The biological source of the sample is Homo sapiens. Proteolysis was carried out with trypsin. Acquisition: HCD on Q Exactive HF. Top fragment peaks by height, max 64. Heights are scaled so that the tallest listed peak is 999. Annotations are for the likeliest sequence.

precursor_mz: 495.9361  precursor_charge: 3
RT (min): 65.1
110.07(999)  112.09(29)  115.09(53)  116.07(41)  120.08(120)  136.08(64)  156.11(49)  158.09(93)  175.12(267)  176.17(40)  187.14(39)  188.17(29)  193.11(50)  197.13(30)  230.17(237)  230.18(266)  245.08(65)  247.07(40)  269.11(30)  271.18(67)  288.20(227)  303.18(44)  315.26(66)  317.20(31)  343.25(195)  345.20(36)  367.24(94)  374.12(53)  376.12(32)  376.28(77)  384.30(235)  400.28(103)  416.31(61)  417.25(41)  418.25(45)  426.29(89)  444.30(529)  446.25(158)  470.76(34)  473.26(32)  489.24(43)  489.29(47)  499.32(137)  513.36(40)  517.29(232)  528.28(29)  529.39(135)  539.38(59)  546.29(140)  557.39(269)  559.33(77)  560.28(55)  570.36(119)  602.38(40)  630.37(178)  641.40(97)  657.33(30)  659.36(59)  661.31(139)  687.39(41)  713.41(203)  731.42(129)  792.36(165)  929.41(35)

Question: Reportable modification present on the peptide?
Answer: Yes, the following: a TMT 6/10/11-plex tag on the N-terminus.

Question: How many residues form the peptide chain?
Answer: 10 residues.

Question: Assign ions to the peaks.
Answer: {"110.07": "Imm-H", "112.09": "Imm-R-NH3", "158.09": "y_1-NH3", "175.12": "y_1", "230.17": "whole tag", "245.08": "int(DE)", "247.07": "int(MD)", "269.11": "int(HM)", "271.18": "y_2-NH3", "288.20": "y_2", "315.26": "a_1", "343.25": "b_1", "374.12": "int(DEE)", "376.12": "int(MDE)", "416.31": "a_2", "417.25": "y_3", "426.29": "b_2-H2O", "444.30": "b_2", "470.76": "b_6 2+", "528.28": "y_4-H2O", "529.39": "a_3", "539.38": "b_3-H2O", "546.29": "y_4", "557.39": "b_3", "661.31": "y_5", "792.36": "y_6", "929.41": "y_7"}

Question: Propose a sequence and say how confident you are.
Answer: [+229.1629]-LTIHMDEELR
ID confidence: 0.99

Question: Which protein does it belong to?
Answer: Protein furry homolog-like (FRYL, O94915), residues 584 to 593.

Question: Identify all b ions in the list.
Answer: b1, b2, b3 and b6.

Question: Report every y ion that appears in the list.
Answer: y1, y2, y3, y4, y5, y6 and y7.